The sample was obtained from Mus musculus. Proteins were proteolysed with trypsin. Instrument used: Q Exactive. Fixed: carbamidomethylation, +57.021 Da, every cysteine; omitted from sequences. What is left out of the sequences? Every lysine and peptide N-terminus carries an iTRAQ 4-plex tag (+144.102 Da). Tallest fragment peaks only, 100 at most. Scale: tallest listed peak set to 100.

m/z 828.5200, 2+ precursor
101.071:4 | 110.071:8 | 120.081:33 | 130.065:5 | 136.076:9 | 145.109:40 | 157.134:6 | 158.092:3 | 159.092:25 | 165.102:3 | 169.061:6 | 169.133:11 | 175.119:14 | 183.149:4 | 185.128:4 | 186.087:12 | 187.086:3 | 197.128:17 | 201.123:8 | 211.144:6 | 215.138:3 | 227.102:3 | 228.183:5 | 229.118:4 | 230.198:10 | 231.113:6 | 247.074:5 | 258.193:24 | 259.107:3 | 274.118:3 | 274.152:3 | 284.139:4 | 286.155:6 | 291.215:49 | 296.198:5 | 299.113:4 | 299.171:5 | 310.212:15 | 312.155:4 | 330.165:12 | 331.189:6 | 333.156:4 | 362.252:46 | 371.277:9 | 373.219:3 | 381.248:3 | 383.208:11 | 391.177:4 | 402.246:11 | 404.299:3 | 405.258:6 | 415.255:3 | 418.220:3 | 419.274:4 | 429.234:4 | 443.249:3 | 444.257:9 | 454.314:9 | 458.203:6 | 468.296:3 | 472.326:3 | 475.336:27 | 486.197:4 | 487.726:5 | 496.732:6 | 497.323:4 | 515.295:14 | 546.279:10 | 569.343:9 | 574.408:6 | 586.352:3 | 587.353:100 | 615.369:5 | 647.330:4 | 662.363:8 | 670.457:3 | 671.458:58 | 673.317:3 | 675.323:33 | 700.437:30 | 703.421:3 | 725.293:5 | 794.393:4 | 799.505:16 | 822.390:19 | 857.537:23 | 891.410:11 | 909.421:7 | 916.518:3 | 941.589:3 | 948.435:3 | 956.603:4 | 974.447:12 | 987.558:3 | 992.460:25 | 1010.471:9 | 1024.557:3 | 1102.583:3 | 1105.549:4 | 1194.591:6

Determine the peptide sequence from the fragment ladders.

Converting the precursor at m/z 828.5200 (2+) to neutral mass gives 1655.025 Da.

y-ion ladder, read starting at the C-terminus, from H2O plus a proton (19.018):
y1 291.215: +272.197 = K(+144.10)
y2 362.252: +71.037 = A
y3 475.336: +113.084 = L/I
y4 574.408: +99.072 = V
y5 671.458: +97.050 = P
y6 857.537: +186.079 = W
y7 956.603: +99.066 = V
Interval from the last y ion to the full peptide (MH+): 699.43 = an unread stretch

b-ion series, N-terminus onward, starting at 1.007 (a proton):
b1 258.193: +257.186 = L/I with the terminal +144.10
b2 371.277: +113.084 = L/I
b3 472.326: +101.049 = T
b4 587.353: +115.027 = D
b5 700.437: +113.084 = L/I
b6 799.505: +99.068 = V

Answer: the peptide is ILTDIVWPVIAK, with calculated mass 1655.027 Da. These steps cannot tell L from I.

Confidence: very high
Peak identities: 145.109 intact tag; 157.134 int IA-28; 159.092 W immonium; 169.133 int PV-28; 185.128 int IA; 197.128 int PV; 201.123 int DI-28; 215.138 int LT; 229.118 int DI; 230.198 a1; 258.193 b1; 284.139 int WP; 286.155 int VW; 291.215 y1; 310.212 int PVI; 312.155 int LTD-18; 330.165 int LTD; 362.252 y2; 371.277 b2; 381.248 int PVIA; 383.208 int VWP; 429.234 int TDIV; 443.249 int LTDI; 454.314 b3-18; 472.326 b3; 475.336 y3; 569.343 b4-18; 574.408 y4; 587.353 b4; 671.458 y5; 700.437 b5; 799.505 b6; 857.537 y6; 956.603 y7